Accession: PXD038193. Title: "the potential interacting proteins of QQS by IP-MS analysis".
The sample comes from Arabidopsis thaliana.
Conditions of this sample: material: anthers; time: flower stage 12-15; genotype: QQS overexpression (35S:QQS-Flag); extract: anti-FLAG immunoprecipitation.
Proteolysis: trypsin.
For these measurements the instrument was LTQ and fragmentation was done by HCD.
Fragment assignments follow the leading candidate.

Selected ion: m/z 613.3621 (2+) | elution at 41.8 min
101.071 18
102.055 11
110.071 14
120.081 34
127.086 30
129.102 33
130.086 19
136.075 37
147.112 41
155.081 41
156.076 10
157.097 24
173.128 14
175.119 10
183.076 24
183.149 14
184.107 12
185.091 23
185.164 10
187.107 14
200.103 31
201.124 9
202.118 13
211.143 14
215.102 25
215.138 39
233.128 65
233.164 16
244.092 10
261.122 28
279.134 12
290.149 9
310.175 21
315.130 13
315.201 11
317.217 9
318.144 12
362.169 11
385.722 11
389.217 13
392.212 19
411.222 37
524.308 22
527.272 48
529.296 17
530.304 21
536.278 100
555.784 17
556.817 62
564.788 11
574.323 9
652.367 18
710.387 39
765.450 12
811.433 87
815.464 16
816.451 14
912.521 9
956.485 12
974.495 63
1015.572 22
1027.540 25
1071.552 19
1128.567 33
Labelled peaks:
* 147.112 = y1 +K
* 317.217 = y3 +GL
* 815.464 = y8
* 1015.572 = y10 +SI
* 556.817 = y11^2 +P
* 211.143 = b2 +IP
* 129.102 = y1-H2O
* 130.086 = y1-NH3
* 183.149 = a2
Likeliest peptide: IPSINGDIVGLK
Confidence in the match: good, 90%
Calculated monoisotopic mass: 1224.7078 Da
Precursor error: +1.5 ppm
Share of listed intensity explained: 15%
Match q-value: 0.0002
Order taken from the database: S3-I4, N5-V9, G10-L11
Probable co-eluting peptide: VGPYTWITYK/2 at m/z 614.32, with b2 157.097, y2 310.175, y3 411.222, y4 524.308, y5 710.387, y6 811.433, y7 974.495, y8 1071.552, y9 1128.567